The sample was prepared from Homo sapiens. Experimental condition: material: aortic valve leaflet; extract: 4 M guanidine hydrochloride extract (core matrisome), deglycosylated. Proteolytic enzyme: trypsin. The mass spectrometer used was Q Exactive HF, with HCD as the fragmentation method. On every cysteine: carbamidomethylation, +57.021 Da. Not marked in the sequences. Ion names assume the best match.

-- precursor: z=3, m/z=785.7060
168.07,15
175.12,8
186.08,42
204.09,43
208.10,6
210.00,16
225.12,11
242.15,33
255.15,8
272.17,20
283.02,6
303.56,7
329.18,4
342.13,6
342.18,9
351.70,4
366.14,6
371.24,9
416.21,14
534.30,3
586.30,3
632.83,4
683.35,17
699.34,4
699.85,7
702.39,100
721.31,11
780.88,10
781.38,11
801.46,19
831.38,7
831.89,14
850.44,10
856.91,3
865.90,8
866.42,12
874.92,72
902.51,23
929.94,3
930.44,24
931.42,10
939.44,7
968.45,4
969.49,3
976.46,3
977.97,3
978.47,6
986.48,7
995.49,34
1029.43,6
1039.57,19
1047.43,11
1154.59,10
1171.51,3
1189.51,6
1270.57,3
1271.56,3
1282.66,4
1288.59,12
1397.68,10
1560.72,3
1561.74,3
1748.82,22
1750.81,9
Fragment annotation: 168.07 oxonium HexNAc-2H2O, 175.12 y1, 186.08 oxonium HexNAc-H2O, 204.09 oxonium HexNAc, 225.12 b2-NH3, 242.15 b2, 255.15 y2-NH3, 272.17 y2, 329.18 b3, 351.70 y6²⁺, 366.14 oxonium HexHexNAc, 371.24 y3, 534.30 y4, 632.83 y11-H2O²⁺, 699.34 y12²⁺, 702.39 y6, 780.88 y13²⁺, 781.38 y13²⁺ M+1, 801.46 y7, 865.90 y15-H2O²⁺, 874.92 y15²⁺, 902.51 y8, 929.94 y16-H2O²⁺, 930.44 y16-NH3²⁺, 995.49 Y0²⁺, 1039.57 y9, 1154.59 y10, 1171.51 b10-H2O, 1189.51 b10, 1270.57 b11-H2O, 1271.56 b11-NH3, 1282.66 y11, 1288.59 b11, 1397.68 y12, 1560.72 y13, 1748.82 y15
Hits:
1. IQSTYDQDHTVPAYVPR + O-linked sugar of composition HexNAc1Hex1 (+365.132 Da) (site open) 0.90